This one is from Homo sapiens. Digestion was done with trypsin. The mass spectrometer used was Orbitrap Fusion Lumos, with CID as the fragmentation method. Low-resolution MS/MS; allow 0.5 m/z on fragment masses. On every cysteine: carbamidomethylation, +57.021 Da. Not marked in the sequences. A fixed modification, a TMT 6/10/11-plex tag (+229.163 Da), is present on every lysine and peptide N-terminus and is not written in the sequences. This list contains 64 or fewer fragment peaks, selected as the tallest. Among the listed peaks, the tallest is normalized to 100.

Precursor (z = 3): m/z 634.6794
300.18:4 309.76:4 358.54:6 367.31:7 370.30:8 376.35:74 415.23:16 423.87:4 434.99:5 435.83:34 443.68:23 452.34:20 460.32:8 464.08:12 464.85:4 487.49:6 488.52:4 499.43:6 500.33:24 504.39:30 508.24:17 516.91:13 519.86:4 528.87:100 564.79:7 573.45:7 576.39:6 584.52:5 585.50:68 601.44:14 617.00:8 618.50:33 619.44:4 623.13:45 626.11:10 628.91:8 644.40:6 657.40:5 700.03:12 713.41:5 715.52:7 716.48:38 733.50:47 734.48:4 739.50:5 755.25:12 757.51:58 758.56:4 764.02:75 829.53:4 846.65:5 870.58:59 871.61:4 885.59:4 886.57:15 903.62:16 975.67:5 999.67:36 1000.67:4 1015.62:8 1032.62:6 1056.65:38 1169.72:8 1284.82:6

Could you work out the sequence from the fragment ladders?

Neutral precursor mass: 1901.016 Da, from m/z 634.6794 at charge 3+.

y ladder as read from the C-terminus, with water plus a proton (19.018) as the base:
y1 376.35: +357.33 = K(+229.16)
y2 504.39: +128.04 = Q
y3 618.50: +114.11 = N
y4 733.50: +115.00 = D
y5 846.65: +113.15 = L/I
y6 903.62: +56.97 = G
y7 1032.62: +129.00 = E
Subtracting the last y ion from MH+: 869.40 = a gap, left open

b ions, from the N-terminus, starting at a proton (1.007):
b2 460.32: +459.31 = tentatively D + D, or E + T, or M + V, after taking off the terminal +229.16, order unknown
b4 644.40: +184.08 = tentatively A + L/I, or P + S, order unknown
b5 757.51: +113.11 = L/I
b6 870.58: +113.07 = L/I
b7 999.67: +129.09 = E
b8 1056.65: +56.98 = G
b9 1169.72: +113.07 = L/I
b10 1284.82: +115.10 = D
(MH+ - H2O) less the final b ion: 599.19 = a gap, left open

Combined: <459.31><184.08>LLEGLDNQK. These steps give only the mass of each gap. L is written for L/I.

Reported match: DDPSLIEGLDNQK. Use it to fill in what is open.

The gap of 459.31 is (tmt)-DD, calculated 459.217.
The gap of 184.08 is PS, calculated 184.085.
The whole peptide comes to 1901.015 Da, against 1901.016 measured.

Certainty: 99%
Peaks accounted for: 528.87 = b8++, 764.02 = b12++, 376.35 = y1, 585.50 = b9++, 870.58 = b6, 757.51 = b5, 733.50 = y4, 716.48 = y4-NH3, 1056.65 = b8, 999.67 = b7, 435.83 = b6++, 618.50 = y3, 504.39 = y2, 500.33 = b7++, 452.34 = y6++, 903.62 = y6, 886.57 = y6-NH3, 601.44 = y3-NH3, 516.91 = y7++, 755.25 = b12-H2O++, 700.03 = b11++, 1015.62 = y7-NH3, 1169.72 = b9, 460.32 = b2, 715.52 = y4-H2O, 367.31 = y4++, 573.45 = y8++, 487.49 = y2-NH3, 644.40 = b4, 1032.62 = y7, 1284.82 = b10, 576.39 = b9-H2O++, 739.50 = b5-H2O, 846.65 = y5, 619.44 = y3 isotope, 829.53 = y5-NH3, 734.48 = y4 isotope, 1000.67 = b7 isotope, 423.87 = y5++, 519.86 = b8-H2O++, 885.59 = y6-H2O, 309.76 = y3++, 871.61 = b6 isotope, 758.56 = b5 isotope